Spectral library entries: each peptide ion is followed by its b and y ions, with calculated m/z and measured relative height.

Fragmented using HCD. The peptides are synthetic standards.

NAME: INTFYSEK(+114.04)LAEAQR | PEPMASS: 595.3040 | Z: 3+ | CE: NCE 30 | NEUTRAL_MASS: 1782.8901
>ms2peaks
> 175.12 19 [y1]
> 228.13 42 [b2]
> 303.18 10 [y2]
> 329.18 16 [b3]
> 374.21 27 [y3]
> 465.26 12 [y7^2]
> 503.26 54 [y4]
> 529.78 11 [y8^2]
> 573.30 17 [y9^2]
> 574.29 100 [y5]
> 654.83 29 [y10^2]
> 687.38 69 [y6]
> 728.36 13 [y11^2]
> 778.89 26 [y12^2]
> 835.91 17 [y13^2]
> 929.52 24 [y7]
> 1058.56 11 [y8]
> 1145.59 27 [y9]
> 1308.65 8 [y10]
END

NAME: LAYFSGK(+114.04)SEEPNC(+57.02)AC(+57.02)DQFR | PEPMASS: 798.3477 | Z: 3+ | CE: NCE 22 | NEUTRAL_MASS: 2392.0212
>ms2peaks
> 175.12 3 [y1]
> 185.13 22 [b2]
> 283.14 14 [y4^2]
> 322.19 3 [y2]
> 348.19 28 [b3]
> 450.25 8 [y3]
> 478.69 3 [y7^2]
> 495.26 6 [b4]
> 565.27 8 [y4]
> 582.29 5 [b5]
> 584.24 70 [y9^2]
> 613.79 2 [b10^2]
> 648.76 4 [y10^2]
> 662.31 2 [b11^2]
> 725.30 19 [y5]
> 756.80 8 [y12^2]
> 796.34 18 [y6]
> 834.87 2 [b14^2]
> 877.86 9 [y13^2]
> 881.45 7 [b7]
> 906.38 45 [y14^2]
> 949.89 100 [y15^2]
> 956.37 11 [y7]
> 968.48 3 [b8]
> 1023.43 70 [y16^2]
> 1070.41 6 [y8]
> 1097.53 5 [b9]
> 1104.96 58 [y17^2]
> 1140.48 15 [y18^2]
> 1167.47 38 [y9]
> 1226.57 19 [b10]
> 1296.51 5 [y10]
> 1425.55 2 [y11]
> 1512.58 4 [y12]
END

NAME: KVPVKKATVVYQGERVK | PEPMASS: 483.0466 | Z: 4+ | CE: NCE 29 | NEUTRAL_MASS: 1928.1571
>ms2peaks
> 147.11 3 [y1]
> 228.17 9 [b2]
> 294.68 2 [y5^2]
> 325.22 5 [b3]
> 340.74 2 [b6^2]
> 358.71 3 [y6^2]
> 402.28 2 [y3]
> 424.29 2 [b4]
> 440.24 10 [y7^2]
> 459.93 4 [y12^3]
> 476.32 2 [b9^2]
> 489.77 6 [y8^2]
> 502.63 3 [y13^3]
> 525.86 6 [b10^2]
> 531.32 2 [y4]
> 535.65 1 [y14^3]
> 539.31 3 [y9^2]
> 552.39 2 [b5]
> 562.00 4 [b15^3]
> 568.01 100 [y15^3]
> 588.35 27 [y5]
> 589.83 5 [y10^2]
> 595.02 1 [b16^3]
> 601.03 13 [y16^3]
> 607.39 4 [b11^2]
> 625.35 13 [y11^2]
> 689.40 7 [y12^2]
> 716.40 12 [y6]
> 753.44 8 [y13^2]
> 802.98 3 [y14^2]
> 879.47 8 [y7]
> 978.54 2 [y8]
END

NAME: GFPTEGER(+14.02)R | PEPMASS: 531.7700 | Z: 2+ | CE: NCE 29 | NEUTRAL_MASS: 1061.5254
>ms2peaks
> 175.12 12 [y1]
> 205.10 6 [b2]
> 266.15 10 [y4^2]
> 302.15 1 [b3]
> 330.67 1 [y5^2]
> 345.24 17 [y2]
> 429.73 100 [y7^2]
> 503.26 4 [y8^2]
> 531.30 14 [y4]
> 660.34 2 [y5]
> 718.30 5 [b7]
> 761.39 4 [y6]
> 858.44 7 [y7]
> 888.42 5 [b8]
END

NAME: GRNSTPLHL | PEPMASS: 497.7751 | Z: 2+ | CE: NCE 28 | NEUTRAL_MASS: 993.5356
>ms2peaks
> 132.10 1 [y1]
> 214.13 1 [b2]
> 269.16 43 [y2]
> 307.16 5 [b6^2]
> 363.70 2 [b7^2]
> 382.24 1 [y3]
> 432.23 51 [b8^2]
> 479.30 6 [y4]
> 516.25 10 [b5]
> 726.39 100 [b7]
> 781.42 1 [y7]
> 863.45 2 [b8]
END

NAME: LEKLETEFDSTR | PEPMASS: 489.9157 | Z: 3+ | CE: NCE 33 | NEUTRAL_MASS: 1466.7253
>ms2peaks
> 175.12 15 [y1]
> 243.13 17 [b2]
> 276.17 10 [y2]
> 313.15 8 [y5^2]
> 357.71 2 [b6^2]
> 363.20 78 [y3]
> 371.23 15 [b3]
> 422.23 2 [b7^2]
> 478.23 100 [y4]
> 484.31 6 [b4]
> 613.31 11 [y10^2]
> 625.29 87 [y5]
> 677.83 6 [y11^2]
> 714.40 7 [b6]
> 754.34 18 [y6]
> 843.45 8 [b7]
> 855.38 14 [y7]
> 984.43 14 [y8]
> 1097.51 15 [y9]
END

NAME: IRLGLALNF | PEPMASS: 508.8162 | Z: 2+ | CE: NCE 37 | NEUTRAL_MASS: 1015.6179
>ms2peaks
> 166.09 35 [y1]
> 270.19 3 [b2]
> 280.13 10 [y2]
> 440.30 4 [b4]
> 553.38 24 [b5]
> 624.42 100 [b6]
> 737.50 40 [b7]
> 851.55 27 [b8]
END

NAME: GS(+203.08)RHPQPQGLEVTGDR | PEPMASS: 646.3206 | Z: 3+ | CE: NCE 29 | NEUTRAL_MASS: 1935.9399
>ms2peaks
> 175.12 41 [y1]
> 347.17 2 [y3]
> 433.71 14 [b6^2]
> 448.22 8 [y4]
> 504.24 4 [b3]
> 536.28 100 [y10^2]
> 546.27 4 [b8^2]
> 547.28 15 [y5]
> 631.32 2 [b10^2]
> 641.30 29 [b4]
> 648.83 19 [y12^2]
> 676.33 16 [y6]
> 695.84 2 [b11^2]
> 717.36 2 [y13^2]
> 789.41 10 [y7]
> 795.41 5 [y14^2]
> 795.90 2 [b13^2]
> 846.43 32 [y8]
> 866.41 35 [b6]
> 974.49 5 [y9]
> 1071.54 71 [y10]
> 1296.65 5 [y12]
> 1433.71 5 [y13]
END

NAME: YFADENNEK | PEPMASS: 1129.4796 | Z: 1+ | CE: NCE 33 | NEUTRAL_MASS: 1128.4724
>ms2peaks
> 147.11 12 [y1]
> 276.16 12 [y2]
> 311.14 66 [b2]
> 382.18 21 [b3]
> 390.20 75 [y3]
> 497.20 32 [b4]
> 504.24 100 [y4]
> 626.25 20 [b5]
> 633.28 69 [y5]
> 740.29 16 [b6]
> 748.31 40 [y6]
> 819.35 55 [y7]
> 966.42 18 [y8]
> 983.37 16 [b8]
END

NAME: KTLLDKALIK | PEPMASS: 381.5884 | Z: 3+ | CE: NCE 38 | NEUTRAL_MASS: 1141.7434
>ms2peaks
> 147.11 59 [y1]
> 187.14 100 [y3^2]
> 230.15 3 [b2]
> 260.20 30 [y2]
> 343.23 5 [b3]
> 373.28 17 [y3]
> 400.77 2 [y7^2]
> 444.32 23 [y4]
> 456.32 3 [b4]
> 571.34 6 [b5]
> 572.41 9 [y5]
> 687.44 14 [y6]
> 699.44 3 [b6]
> 770.48 2 [b7]
> 800.52 12 [y7]
END

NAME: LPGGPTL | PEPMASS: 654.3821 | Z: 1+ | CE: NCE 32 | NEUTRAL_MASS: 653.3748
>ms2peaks
> 211.14 8 [b2]
> 233.15 5 [y2]
> 268.17 3 [b3]
> 325.19 12 [b4]
> 330.20 32 [y3]
> 387.22 10 [y4]
> 444.25 3 [y5]
> 523.29 14 [b6]
> 541.30 100 [y6]
END

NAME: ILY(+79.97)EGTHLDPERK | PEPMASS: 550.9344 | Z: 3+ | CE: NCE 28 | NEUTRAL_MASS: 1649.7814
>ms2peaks
> 147.11 8 [y1]
> 227.18 16 [b2]
> 265.16 2 [y4^2]
> 303.21 4 [y2]
> 447.69 5 [b7^2]
> 447.74 3 [y7^2]
> 470.21 5 [b3]
> 526.78 7 [y9^2]
> 529.31 50 [y4]
> 561.75 5 [b9^2]
> 591.30 9 [y10^2]
> 644.34 12 [y5]
> 712.81 100 [y11^2]
> 757.42 8 [y6]
> 769.36 74 [y12^2]
> 1052.55 2 [y9]
END

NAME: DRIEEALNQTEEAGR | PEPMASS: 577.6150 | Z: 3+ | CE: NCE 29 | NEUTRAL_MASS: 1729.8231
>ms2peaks
> 175.12 5 [y1]
> 232.14 11 [y2]
> 272.14 4 [b2]
> 303.18 19 [y3]
> 322.16 3 [b5^2]
> 331.66 3 [y6^2]
> 357.67 7 [b6^2]
> 385.22 2 [b3]
> 395.69 3 [y7^2]
> 414.22 9 [b7^2]
> 432.22 32 [y4]
> 452.71 3 [y8^2]
> 471.24 4 [b8^2]
> 514.26 9 [b4]
> 535.27 13 [b9^2]
> 561.26 59 [y5]
> 585.79 6 [b10^2]
> 643.30 29 [b5]
> 662.31 66 [y6]
> 714.34 100 [b6]
> 790.37 20 [y7]
> 827.43 58 [b7]
> 904.41 20 [y8]
> 941.47 24 [b8]
> 1017.50 1 [y9]
> 1069.53 5 [b9]
END

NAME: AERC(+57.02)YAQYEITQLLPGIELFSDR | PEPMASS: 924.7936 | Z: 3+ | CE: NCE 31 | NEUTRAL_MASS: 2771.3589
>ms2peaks
> 175.12 9 [y1]
> 357.19 2 [b3]
> 377.18 2 [y3]
> 517.27 14 [y9^2]
> 521.72 3 [b8^2]
> 586.25 17 [b9^2]
> 637.33 2 [y5]
> 642.79 7 [b10^2]
> 693.31 6 [b11^2]
> 751.32 3 [b6]
> 757.34 7 [b12^2]
> 766.37 5 [y6]
> 813.88 9 [b13^2]
> 879.38 10 [b7]
> 936.48 10 [y8]
> 1033.53 100 [y9]
> 1042.44 7 [b8]
> 1146.62 16 [y10]
> 1171.48 18 [b9]
> 1259.70 8 [y11]
> 1284.57 9 [b10]
> 1385.62 2 [b11]
> 1488.81 2 [y13]
END